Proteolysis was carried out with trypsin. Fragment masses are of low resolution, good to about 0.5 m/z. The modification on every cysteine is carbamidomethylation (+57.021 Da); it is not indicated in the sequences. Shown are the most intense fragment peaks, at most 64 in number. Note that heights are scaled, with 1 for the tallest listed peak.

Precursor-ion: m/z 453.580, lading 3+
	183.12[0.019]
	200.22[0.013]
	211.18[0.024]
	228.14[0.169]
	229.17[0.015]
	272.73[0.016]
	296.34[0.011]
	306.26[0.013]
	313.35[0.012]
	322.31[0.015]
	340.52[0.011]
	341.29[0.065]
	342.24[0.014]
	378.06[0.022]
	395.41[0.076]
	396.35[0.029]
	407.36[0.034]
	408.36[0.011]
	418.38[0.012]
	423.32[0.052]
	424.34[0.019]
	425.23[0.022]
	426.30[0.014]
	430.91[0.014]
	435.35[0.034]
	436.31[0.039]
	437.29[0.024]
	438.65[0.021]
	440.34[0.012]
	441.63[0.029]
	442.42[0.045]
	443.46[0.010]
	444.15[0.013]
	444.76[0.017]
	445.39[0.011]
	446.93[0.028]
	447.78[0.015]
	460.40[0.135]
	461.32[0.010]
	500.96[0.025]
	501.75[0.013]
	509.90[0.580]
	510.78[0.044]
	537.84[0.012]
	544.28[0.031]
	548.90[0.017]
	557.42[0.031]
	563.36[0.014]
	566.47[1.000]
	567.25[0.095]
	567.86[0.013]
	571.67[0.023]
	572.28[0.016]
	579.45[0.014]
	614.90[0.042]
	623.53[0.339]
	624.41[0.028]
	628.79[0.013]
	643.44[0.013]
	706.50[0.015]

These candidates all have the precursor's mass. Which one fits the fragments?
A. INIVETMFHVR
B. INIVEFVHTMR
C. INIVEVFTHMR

INIVEFVHTMR, candidate B.

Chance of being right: 0.99
Ions assigned: b2-NH3+ = 211.18, b2+ = 228.14, b3+ = 341.29, y3+ = 407.36, y3+ isotope = 408.36, b4-NH3+ = 423.32, b4-NH3+ isotope = 424.34, y7++ = 460.40, y8++ = 509.90, y4+ = 544.28, y9++ = 566.47, y10++ = 623.53